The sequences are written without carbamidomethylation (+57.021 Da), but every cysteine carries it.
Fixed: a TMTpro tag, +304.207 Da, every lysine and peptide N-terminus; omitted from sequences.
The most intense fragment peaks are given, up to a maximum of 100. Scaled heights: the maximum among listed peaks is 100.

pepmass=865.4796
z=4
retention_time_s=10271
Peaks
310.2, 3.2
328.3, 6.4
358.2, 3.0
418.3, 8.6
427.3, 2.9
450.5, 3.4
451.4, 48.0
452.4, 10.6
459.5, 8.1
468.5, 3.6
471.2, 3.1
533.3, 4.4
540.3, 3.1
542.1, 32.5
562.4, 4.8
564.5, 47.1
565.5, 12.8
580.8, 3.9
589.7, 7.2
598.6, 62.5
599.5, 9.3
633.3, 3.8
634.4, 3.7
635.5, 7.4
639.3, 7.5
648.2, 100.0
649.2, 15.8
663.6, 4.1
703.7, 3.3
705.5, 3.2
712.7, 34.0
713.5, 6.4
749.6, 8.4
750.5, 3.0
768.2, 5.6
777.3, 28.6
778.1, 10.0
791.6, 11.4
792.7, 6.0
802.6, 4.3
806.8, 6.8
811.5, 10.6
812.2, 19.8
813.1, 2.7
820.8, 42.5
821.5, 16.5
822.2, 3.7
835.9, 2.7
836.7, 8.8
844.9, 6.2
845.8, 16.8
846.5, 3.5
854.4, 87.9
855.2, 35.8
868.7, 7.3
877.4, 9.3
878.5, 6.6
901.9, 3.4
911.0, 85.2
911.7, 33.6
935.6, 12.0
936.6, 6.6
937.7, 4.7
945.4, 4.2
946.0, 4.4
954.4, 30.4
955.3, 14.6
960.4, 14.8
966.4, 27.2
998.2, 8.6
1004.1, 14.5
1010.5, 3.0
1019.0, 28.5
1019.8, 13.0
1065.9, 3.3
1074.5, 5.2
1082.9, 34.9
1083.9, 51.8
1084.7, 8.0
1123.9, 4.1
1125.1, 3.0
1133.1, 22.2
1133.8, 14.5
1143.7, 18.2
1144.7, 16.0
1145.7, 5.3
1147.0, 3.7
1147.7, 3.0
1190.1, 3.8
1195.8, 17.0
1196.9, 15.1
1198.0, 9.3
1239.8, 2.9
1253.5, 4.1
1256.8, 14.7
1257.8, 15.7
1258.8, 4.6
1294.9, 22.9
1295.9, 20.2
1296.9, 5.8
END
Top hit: LGSTQSGFLVEESLPLSELTETSNALK (99%)
Monoisotopic mass: 3457.8689 Da
Precursor mass error: +5.9 ppm
Share of listed intensity explained: 57%
Bonds covered: 18 of 26
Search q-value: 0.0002
Protein's organism: Homo sapiens
Precursor neutral mass: 3457.889 Da
Fragment assignments:
  648.2 b10 2+
  854.4 y13 2+
  911.0 y14 2+
  598.6 b9 2+
  451.4 y1
  564.5 y2
  820.8 b13 2+
  1082.9 b8 or y17 2+
  712.7 b11 2+
  542.1 b8 2+
  954.4 y15 2+
  1019.0 y16 2+
  1294.9 b10
  1133.1 y18 2+
  1295.9 b10 isotope
  1195.8 b9
  1196.9 b9 isotope
  565.5 y2 isotope
  935.6 b7
  791.6 b5
  452.4 y1 isotope
  877.4 b14 2+
  836.7 y5
  418.3 b1
  749.6 y4
  635.5 y3
  936.6 b7 isotope
  792.7 b5 isotope
  562.4 b3
  663.6 b4
  705.5 y10 2+
  750.5 y4 isotope

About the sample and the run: Organism of origin: Homo sapiens. Recorded for this sample: strain: Ramos; material: cells. The digestion used trypsin. Fragmentation was done with CID. Expect fragment mass errors of up to 0.5 m/z.